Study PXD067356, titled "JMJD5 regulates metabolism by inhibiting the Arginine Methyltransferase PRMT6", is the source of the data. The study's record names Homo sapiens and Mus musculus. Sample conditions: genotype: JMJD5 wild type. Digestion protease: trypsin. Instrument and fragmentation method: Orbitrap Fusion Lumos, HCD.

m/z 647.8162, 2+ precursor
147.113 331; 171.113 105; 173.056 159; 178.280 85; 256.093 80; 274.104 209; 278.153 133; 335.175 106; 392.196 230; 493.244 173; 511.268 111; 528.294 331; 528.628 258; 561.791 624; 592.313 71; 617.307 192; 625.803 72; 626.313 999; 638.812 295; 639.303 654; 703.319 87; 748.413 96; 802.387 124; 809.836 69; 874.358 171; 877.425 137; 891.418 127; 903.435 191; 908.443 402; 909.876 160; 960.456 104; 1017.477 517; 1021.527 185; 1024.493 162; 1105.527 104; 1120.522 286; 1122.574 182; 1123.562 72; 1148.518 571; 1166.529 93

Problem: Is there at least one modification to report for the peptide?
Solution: Yes, record carbamylation on the N-terminus and carbamidomethylation on C4.

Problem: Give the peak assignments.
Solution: y1 = 147.113 | y2 = 278.153 | y3 = 335.175 | y4 = 392.196 | y5 = 493.244 | y6 = 592.313 | y7 = 748.413 | y8 = 908.443 | y9 = 1021.527 | y9^2 = 511.268 | y10 = 1122.574 | y10^2 = 561.791 | b1 = 173.056 | b2 = 274.104 | b5 = 703.319 | b6 = 802.387 | b7 = 903.435 | b8 = 960.456 | b9 = 1017.477 | b10 = 1148.518 | y8-NH3 = 891.418 | b2-H2O = 256.093 | a10 = 1120.522 | prec-H2O^2 = 638.812 | prec-NH3^2 = 639.303

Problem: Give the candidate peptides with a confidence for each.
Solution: [Carbamyl]-ETIC[Carbamidomethyl]RVTGGMK [90%]